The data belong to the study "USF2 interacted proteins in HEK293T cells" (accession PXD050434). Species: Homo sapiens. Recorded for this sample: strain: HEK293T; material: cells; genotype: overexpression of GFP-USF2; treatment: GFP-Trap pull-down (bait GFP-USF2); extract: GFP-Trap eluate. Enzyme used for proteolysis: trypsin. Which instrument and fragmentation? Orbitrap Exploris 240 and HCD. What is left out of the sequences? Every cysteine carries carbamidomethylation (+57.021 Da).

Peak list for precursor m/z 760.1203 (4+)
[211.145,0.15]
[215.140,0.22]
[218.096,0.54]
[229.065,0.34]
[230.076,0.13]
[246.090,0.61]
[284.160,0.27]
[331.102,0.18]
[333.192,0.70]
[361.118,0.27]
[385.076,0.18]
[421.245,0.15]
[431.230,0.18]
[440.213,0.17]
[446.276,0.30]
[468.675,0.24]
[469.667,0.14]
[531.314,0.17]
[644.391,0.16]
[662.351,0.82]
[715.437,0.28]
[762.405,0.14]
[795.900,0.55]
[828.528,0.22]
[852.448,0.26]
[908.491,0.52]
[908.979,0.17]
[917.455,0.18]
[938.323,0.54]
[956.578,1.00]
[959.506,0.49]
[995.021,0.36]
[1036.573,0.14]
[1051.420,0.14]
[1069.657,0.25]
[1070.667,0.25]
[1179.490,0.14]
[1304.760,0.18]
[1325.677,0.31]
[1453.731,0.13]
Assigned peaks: 333.192 is y2 +WK | 446.276 is y3 +L | 246.090 is b2 +NM | 385.076 is b3 +D(al) | 938.323 is b8 | 229.065 is b2-17 | 218.096 is a2 | 440.213 is internal PLND
Likeliest peptide: NMDPLNDNVATLLHQSSDRFVAELWK plus an aluminium ion in place of three protons (+23.958 Da), site not determined (confidence 40%)